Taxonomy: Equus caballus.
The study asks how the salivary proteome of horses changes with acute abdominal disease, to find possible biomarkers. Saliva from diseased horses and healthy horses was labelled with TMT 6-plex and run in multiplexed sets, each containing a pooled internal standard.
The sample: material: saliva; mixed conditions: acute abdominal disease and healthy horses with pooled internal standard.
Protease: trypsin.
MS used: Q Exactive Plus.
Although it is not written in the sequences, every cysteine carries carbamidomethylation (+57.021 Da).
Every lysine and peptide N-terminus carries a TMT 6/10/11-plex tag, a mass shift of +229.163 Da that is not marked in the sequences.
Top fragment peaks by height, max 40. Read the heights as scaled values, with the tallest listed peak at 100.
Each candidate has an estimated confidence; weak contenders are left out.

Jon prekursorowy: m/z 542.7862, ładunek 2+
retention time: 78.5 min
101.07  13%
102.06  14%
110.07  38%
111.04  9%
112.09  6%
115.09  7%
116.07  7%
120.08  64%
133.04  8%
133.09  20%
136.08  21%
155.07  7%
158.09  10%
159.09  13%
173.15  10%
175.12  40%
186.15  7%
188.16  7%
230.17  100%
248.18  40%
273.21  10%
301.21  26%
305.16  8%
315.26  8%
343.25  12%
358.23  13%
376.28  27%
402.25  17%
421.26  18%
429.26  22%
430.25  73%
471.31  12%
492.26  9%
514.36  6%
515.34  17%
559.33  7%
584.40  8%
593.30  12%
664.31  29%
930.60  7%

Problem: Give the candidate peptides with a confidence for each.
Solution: FDGDVFR, fairly confident, 85%

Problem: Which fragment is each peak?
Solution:
mz,ion
112.09,imm R-NH3
120.08,imm F
158.09,y1-NH3+
175.12,y1+
230.17,whole tag
305.16,y2-NH3+
421.26,y3+
492.26,b2+
593.30,y5+
664.31,b4+

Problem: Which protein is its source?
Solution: Mucin 2, oligomeric mucus/gel-forming (A0A9L0SXN7), residues 101 to 107 (not unique: other genes encoding it, 6).

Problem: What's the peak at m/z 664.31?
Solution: The ion b4+ gives the peak at m/z 664.31; it corresponds to the first 4 residues (FDGD), charge 1+.

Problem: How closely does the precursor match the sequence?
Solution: The m/z calculates to 542.7849, so the error is +2.4 ppm.